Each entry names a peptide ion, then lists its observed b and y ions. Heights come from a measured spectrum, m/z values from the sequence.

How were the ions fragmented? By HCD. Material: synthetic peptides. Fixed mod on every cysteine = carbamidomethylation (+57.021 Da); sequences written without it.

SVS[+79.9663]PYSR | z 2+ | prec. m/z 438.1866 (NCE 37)
175.119 32 y1
187.108 5 b2
261.637 33 y4^2+
262.151 30 y2
354.106 3 b3
425.214 89 y3
522.267 100 y4

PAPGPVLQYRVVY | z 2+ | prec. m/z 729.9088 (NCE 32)
169.097 18 b2
182.081 4 y1
266.150 1 b3
281.150 3 y2
323.171 3 b4
536.319 5 y4
568.827 21 y9^2+
597.338 4 y10^2+
639.372 1 b12^2+
645.864 100 y11^2+
681.382 10 y12^2+
699.382 13 y5
827.441 22 y6
940.525 32 y7
1039.594 8 y8
1136.646 17 y9
1193.668 25 y10
1290.720 27 y11
1361.758 3 y12

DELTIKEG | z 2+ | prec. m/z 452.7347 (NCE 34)
205.082 2 y2
245.077 100 b2
274.158 1 y5^2+
330.700 1 y6^2+
333.177 73 y3
358.161 6 b3
446.261 20 y4
459.209 4 b4
547.309 27 y5
660.393 17 y6

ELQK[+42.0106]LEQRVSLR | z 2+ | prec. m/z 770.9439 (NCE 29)
175.119 100 y1
243.134 10 b2
375.235 25 y3
379.735 42 y6^2+
474.303 20 y4
500.799 6 y8^2+
541.298 34 b4
585.851 24 y9^2+
649.881 22 y10^2+
654.382 7 b5
706.423 98 y11^2+
758.463 36 y6
783.425 10 b6
1067.584 10 b8
1166.653 7 b9
1253.685 19 b10
1366.769 70 b11

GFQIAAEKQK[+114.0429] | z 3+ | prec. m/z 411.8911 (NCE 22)
195.111 1 y2^2+
205.097 87 b2
259.158 3 y3^2+
261.156 28 y1
323.680 4 y4^2+
333.156 57 b3
359.198 31 y5^2+
389.214 12 y2
394.717 56 y6^2+
446.240 12 b4
451.259 52 y7^2+
515.288 58 y8^2+
517.309 43 y3
588.314 4 b6
588.822 2 y9^2+
646.352 56 y4
717.389 80 y5
788.426 100 y6
901.510 2 y7

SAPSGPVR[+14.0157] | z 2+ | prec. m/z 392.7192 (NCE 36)
159.076 7 b2
189.135 21 y1
313.685 10 y6^2+
385.256 7 y3
442.277 39 y4
529.309 100 y5
626.362 22 y6

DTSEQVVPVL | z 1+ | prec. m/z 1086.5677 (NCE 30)
217.082 24 b2
231.170 4 y2
304.114 3 b3
328.223 42 y3
427.292 24 y4
433.157 25 b4
561.215 64 b5
660.284 100 b6
759.352 16 b7
856.405 4 b8

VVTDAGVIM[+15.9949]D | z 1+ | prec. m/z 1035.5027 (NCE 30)
199.144 10 b2
281.080 65 y2
300.192 6 b3
394.164 63 y3
415.219 10 b4
486.256 20 b5
543.277 100 b6
550.254 11 y5
642.346 48 b7
755.430 9 b8

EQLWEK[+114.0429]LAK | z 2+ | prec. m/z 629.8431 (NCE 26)
147.113 18 y1
218.150 20 y2
258.108 45 b2
331.234 12 y3
371.193 16 b3
444.751 12 y6^2+
501.293 22 y7^2+
557.272 3 b4
565.322 3 y8^2+
573.372 26 y4
686.314 3 b5
702.414 69 y5
888.494 100 y6
928.452 2 b6
1001.578 72 y7
1041.536 2 b7
1112.573 4 b8

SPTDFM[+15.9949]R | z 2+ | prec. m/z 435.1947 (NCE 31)
175.119 10 y1
185.092 39 b2
286.140 4 b3
322.154 6 y2
343.152 2 y5^2+
391.679 96 y6^2+
401.167 4 b4
469.223 36 y3
584.250 52 y4
685.297 100 y5
695.271 14 b6
782.350 7 y6

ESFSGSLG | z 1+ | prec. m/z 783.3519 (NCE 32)
189.123 100 y2
217.082 92 b2
276.155 38 y3
333.177 18 y4
364.150 85 b3
420.209 48 y5
451.182 50 b4
508.204 30 b5
567.277 20 y6
595.236 58 b6
654.309 15 y7
708.320 20 b7

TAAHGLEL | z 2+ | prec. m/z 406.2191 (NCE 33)
132.102 100 y1
173.092 22 b2
191.098 2 b4^2+
219.608 5 b5^2+
261.145 3 y2
276.150 2 b6^2+
381.188 21 b4
438.210 83 b5
551.294 55 b6
568.309 8 y5
639.346 10 y6
680.336 30 b7
710.383 5 y7